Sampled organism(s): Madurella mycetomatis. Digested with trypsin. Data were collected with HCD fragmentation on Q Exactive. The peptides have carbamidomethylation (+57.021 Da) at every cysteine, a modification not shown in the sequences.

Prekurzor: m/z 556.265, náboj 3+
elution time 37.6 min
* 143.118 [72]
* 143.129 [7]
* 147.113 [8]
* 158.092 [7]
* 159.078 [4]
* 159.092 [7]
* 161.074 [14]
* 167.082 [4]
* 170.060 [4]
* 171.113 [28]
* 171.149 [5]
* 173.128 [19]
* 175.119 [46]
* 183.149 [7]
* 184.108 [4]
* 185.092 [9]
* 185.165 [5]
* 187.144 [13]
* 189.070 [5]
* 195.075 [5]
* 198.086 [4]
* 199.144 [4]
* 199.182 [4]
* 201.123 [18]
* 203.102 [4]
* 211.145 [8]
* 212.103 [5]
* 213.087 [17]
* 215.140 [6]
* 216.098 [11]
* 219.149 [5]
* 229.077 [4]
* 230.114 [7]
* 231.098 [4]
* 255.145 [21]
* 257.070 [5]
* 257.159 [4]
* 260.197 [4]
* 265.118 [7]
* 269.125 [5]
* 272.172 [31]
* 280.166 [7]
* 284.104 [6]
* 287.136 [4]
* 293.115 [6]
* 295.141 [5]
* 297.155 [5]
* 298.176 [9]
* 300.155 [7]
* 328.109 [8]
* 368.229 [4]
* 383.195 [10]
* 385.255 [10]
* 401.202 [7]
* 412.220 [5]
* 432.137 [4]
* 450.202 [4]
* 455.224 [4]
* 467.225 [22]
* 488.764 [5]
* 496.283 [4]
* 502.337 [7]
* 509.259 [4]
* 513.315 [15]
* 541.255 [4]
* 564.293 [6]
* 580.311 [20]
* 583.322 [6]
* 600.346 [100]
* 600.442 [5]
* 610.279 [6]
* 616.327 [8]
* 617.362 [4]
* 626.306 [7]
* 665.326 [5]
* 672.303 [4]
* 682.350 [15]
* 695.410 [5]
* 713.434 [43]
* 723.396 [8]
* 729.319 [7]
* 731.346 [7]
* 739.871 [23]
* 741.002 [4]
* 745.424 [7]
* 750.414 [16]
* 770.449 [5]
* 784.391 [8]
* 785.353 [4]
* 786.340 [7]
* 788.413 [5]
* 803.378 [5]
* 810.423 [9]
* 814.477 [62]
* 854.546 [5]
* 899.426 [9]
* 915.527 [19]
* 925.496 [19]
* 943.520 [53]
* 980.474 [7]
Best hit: GMDINRDDGLIYER
Confidence: firm, 99%
Alternative assignments: none in contention
Elemental formula: C69H111N21O25S; Calculated monoisotopic mass: 1665.7781 Da; Backbone bonds with an ion: 7 of 13; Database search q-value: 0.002; Source protein: Carboxylesterase NlhH (MMYC01_208581, A0A175W1U8); Protein positions: 298-311; Specificity: one end was not made by the enzyme; Stretches of unproven order: G1-M2, I4-R6, G9-L10, Y12-E13
Fragment ions:
mz,ion
175.119,y1 +R
467.225,y3 +YE
580.311,y4 +I
750.414,y6 +GL
980.474,y8 +DD
682.350,y11^2 +INR
739.871,y12^2 +D
189.070,b2 +GM
158.092,y1-17
287.136,y2-17
450.202,y3-17
731.346,y12-17^2
161.074,a2